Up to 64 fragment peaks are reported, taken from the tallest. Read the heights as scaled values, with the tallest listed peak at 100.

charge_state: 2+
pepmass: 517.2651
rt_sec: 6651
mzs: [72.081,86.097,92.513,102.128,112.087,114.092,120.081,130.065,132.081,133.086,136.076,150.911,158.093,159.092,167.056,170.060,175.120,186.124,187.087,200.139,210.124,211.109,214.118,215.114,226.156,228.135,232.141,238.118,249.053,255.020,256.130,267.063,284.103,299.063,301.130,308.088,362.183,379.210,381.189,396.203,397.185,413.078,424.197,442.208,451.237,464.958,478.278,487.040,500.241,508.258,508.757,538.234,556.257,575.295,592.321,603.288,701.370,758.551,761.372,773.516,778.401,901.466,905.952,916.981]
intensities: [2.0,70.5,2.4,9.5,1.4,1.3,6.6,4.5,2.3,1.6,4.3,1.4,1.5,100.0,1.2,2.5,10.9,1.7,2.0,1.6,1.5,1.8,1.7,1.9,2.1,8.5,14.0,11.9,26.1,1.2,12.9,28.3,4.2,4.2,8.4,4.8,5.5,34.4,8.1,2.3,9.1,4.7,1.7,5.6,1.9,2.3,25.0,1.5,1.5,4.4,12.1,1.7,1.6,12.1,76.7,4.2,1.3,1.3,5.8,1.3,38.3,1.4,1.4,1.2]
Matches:
  (+27.99)-NLWNVFGR (confidence 0.85)
  something else (confidence 0.15)
Calculated mass: 1032.5141 Da
Error: +1.5 ppm
Share of listed intensity explained: 77%
Cleavages seen: 6 of 7
Observed mass: 1032.516 Da
Annotated peaks: 175.120: y1 +R, 232.141: y2 +G, 379.210: y3 +F, 478.278: y4 +V, 592.321: y5 +N, 778.401: y6 +W, 256.130: b2 +(+27.99)-NL, 442.208: b3 +W, 556.257: b4 +N, 158.093: y1-NH3, 215.114: y2-NH3, 362.183: y3-NH3, 575.295: y5-NH3, 761.372: y6-NH3, 381.189: y6-NH3++, 238.118: b2-H2O, 424.197: b3-H2O, 228.135: a2, 508.258: p-H2O++, 508.757: p-NH3++, 186.124: internal-NV-CO, 214.118: internal-NV, 301.130: internal-WN, 72.081: imm V, 86.097: imm L/I, 112.087: imm R-NH3, 120.081: imm F, 159.092: imm W

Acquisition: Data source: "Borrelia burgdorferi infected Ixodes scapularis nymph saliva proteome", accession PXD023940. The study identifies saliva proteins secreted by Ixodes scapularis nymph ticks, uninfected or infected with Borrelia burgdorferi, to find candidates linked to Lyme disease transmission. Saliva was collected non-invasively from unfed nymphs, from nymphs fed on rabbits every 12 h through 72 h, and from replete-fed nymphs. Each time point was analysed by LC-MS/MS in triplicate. The sample: organism: Ixodes scapularis; material: saliva. Cleaved with trypsin. Analysis was carried out on Q Exactive.